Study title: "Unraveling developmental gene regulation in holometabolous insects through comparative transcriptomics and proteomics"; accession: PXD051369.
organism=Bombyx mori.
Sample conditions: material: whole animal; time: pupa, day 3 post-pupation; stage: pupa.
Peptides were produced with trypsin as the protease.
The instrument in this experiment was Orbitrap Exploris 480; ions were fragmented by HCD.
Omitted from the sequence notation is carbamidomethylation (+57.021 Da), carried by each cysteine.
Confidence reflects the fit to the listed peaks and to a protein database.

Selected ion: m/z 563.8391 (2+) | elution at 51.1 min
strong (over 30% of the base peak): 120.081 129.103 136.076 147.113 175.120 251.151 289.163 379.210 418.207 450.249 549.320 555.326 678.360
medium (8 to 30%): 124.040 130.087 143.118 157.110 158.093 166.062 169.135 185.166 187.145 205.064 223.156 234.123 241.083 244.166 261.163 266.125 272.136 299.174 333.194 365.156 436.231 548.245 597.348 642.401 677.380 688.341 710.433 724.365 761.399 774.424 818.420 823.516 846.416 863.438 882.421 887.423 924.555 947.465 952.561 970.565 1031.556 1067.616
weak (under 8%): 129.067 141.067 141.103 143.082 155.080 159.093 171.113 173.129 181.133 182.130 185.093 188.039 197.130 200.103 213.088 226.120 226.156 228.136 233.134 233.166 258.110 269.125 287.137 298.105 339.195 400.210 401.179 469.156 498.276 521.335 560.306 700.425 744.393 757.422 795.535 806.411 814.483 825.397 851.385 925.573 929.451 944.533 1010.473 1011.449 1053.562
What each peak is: 157.110 (y1-H2O), 158.093 (y1-NH3), 175.120 (y1), 287.137 (y2-NH3), 299.174 (b6++), 498.276 (b5), 555.326 (prec-NH3++), 597.348 (b6), 710.433 (b7), 814.483 (y7), 823.516 (b8), 952.561 (b9), 970.565 (y9)
Top hit: RGVNAVLLER
Match confidence: very high
Could also be: none
Modified residues: none
Calculated monoisotopic mass: 1125.6618 Da
Error: +1.6 ppm
Explained intensity: 23%
Cleavages seen: 7 of 9
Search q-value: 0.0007
Neutral mass: 1125.664 Da
Residues the ladder does not order: G2-V3, N4-A5
Probably mixed in: IHQAVQEGM[Oxidation]IFENR/3 at m/z 563.28, with 251.151 (b2), 289.163 (y2), 379.210 (b3), 418.207 (y3), 450.249 (b4), 549.320 (b5), 678.360 (y5), 825.397 (y6), 863.438 (b8), 882.421 (y7), 1010.473 (b9)